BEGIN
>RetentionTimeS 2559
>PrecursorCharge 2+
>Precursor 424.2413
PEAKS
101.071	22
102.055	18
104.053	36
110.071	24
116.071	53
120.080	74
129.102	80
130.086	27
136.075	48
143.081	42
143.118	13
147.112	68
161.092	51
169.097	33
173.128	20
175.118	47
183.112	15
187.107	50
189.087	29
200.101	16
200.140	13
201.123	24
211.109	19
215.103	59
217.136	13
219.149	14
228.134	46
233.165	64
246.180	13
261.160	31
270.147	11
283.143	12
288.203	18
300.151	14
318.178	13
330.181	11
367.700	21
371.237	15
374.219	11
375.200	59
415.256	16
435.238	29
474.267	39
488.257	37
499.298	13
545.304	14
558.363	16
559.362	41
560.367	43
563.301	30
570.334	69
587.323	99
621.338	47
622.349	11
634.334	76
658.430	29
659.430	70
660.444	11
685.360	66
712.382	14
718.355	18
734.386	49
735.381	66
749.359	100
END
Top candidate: LFVNAQR, 99%
Modifications: none | Calculated monoisotopic mass: 846.4712 Da | Error: -3.7 ppm | Share of listed intensity explained: 23% | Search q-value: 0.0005 | Order not shown by the fragments: none
Annotated peaks: 587.323 = y5, 120.080 = immonium F, 233.165 = a2, 734.386 = y6, 175.118 = y1, 474.267 = b4, 488.257 = y4, 261.160 = b2, 101.071 = immonium Q, 367.700 = y6^2+, 545.304 = b5, 374.219 = y3

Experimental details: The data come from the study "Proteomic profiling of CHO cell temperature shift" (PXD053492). In terms of species, the sample is from Cricetulus griseus. Recorded for this sample: strain: CHO-K1 (monoclonal antibody producing); material: cells; medium: SFM-II; treatment: 37 °C (no shift). Proteolytic enzyme: trypsin. The peptide ions were fragmented by HCD; the mass spectrometer was Orbitrap Eclipse.